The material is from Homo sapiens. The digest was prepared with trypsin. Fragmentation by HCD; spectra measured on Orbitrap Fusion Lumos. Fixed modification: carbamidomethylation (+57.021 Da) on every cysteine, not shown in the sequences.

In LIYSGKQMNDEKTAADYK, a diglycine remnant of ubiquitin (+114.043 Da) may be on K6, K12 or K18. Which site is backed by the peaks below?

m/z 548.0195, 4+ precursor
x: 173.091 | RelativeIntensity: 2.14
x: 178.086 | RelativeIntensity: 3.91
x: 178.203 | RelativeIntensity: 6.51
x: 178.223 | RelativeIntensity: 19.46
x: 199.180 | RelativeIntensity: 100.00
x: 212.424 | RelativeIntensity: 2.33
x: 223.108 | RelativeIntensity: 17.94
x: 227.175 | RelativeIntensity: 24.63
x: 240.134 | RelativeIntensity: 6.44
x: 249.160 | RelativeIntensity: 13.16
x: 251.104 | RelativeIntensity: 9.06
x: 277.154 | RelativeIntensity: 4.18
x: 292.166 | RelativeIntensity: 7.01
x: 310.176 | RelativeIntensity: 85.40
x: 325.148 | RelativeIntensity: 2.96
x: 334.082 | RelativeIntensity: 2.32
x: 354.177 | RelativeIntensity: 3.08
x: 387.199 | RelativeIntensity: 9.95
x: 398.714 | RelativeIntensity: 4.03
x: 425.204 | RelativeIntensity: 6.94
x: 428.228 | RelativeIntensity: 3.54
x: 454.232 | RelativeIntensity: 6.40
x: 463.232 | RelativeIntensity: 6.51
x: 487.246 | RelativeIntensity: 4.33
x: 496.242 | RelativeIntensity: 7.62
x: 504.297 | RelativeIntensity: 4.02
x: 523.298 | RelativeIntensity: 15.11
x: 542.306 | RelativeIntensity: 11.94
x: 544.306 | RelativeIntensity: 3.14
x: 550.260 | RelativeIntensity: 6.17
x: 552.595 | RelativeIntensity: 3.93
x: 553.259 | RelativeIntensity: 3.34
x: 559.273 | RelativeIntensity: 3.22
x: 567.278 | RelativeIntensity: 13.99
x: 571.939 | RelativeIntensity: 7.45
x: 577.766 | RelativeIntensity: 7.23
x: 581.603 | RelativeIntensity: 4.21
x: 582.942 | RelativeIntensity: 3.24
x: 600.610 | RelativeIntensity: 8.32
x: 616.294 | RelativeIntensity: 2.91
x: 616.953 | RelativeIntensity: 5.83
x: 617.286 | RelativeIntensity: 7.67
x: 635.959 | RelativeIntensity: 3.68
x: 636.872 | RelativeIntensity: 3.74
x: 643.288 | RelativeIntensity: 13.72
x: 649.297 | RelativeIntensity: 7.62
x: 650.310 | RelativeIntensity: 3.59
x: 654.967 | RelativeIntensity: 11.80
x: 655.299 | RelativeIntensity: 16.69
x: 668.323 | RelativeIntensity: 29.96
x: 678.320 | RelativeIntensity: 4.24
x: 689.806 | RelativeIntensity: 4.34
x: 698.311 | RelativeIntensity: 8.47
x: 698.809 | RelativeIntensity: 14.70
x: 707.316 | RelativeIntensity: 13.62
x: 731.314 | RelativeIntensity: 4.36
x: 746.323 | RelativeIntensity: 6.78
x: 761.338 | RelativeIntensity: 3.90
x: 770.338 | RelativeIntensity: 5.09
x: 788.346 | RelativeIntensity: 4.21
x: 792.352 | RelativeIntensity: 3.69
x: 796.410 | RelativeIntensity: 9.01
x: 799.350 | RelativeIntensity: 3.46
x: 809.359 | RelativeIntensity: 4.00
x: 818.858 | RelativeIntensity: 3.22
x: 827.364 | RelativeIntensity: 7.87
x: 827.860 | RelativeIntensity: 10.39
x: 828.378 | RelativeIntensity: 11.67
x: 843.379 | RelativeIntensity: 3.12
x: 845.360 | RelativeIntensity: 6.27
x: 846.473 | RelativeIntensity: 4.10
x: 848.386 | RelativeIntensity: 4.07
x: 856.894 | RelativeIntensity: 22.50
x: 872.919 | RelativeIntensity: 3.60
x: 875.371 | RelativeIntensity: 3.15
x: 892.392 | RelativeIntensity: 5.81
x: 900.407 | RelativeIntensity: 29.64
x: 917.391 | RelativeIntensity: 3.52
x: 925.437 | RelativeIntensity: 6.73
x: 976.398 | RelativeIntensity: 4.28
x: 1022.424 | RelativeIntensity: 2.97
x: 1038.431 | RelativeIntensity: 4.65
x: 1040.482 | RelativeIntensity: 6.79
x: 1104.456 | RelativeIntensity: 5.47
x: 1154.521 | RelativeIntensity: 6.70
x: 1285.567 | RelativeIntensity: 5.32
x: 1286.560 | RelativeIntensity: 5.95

Compatible with y11++ at 643.288, y12++ at 707.316 and y7 at 796.410: K6. Not compatible: K12. y2 at 310.176, y11++ at 643.288 and y6 at 668.323 will fit K6 but will not fit K18. Result: site K6, LIYSGK[GG]QMNDEKTAADYK.

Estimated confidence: confident, 99%
Peak annotations: 173.091 (int. TA) | 199.180 (a2) | 223.108 (int. YS-CO) | 227.175 (b2) | 249.160 (int. IY-CO) | 251.104 (int. YS) | 277.154 (int. IY) | 292.166 (y2-H2O) | 310.176 (y2) | 387.199 (int. SGK[GG]) | 398.714 (y7++) | 425.204 (y3) | 454.232 (y8-H2O++) | 463.232 (y8++) | 496.242 (y4) | 550.260 (y5-NH3) | 552.595 (y13+++) | 567.278 (y5) | 577.766 (y10++) | 600.610 (y15+++) | 643.288 (y11++) | 650.310 (y6-H2O) | 654.967 (y16+++) | 655.299 (y16+++ iso1) | 668.323 (y6) | 698.311 (y12-H2O++) | 698.809 (y12-NH3++) | 707.316 (y12++) | 796.410 (y7) | 828.378 (y13++) | 848.386 (y14-NH3++) | 856.894 (y14++) | 900.407 (y15++) | 1040.482 (y9) | 1154.521 (y10) | 1285.567 (y11) | 1286.560 (y11 iso1)